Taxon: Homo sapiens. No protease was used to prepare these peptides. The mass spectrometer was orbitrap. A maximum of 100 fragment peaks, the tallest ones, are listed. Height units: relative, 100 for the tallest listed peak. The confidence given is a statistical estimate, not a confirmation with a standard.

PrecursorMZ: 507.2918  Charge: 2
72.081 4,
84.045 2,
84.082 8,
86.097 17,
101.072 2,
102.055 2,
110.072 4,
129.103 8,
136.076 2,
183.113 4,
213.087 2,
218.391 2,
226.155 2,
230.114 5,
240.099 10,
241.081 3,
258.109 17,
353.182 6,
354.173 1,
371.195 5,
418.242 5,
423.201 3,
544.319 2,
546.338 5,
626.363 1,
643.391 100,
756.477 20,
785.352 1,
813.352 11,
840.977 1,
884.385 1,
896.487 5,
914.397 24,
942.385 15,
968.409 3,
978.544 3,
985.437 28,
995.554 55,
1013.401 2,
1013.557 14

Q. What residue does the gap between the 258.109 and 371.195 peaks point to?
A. The gap amounts to 113.086; the matching residue is leucine or isoleucine (L/I) at residue mass 113.084.

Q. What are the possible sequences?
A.
- QEIPKSRGV (firm)

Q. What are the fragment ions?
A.
418.242 y4
546.338 y5
643.391 y6
756.477 y7
258.109 b2
371.195 b3
626.363 y6-NH3
240.099 b2-H2O
241.081 b2-NH3
353.182 b3-H2O
101.072 a1
230.114 a2
226.155 internal PK
72.081 imm. V
84.045 imm. E-H2O
84.082 imm. K-NH3
86.097 imm. L/I
102.055 imm. E

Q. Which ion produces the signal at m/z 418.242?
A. At m/z 418.242 the ion is y4, which denotes the last 4 residues (SRGV), charge 1+.

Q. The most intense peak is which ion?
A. Identity of m/z 643.391: y6 - the last 6 residues (PKSRGV), charge 1+.

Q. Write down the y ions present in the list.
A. y4, y5, y6 and y7.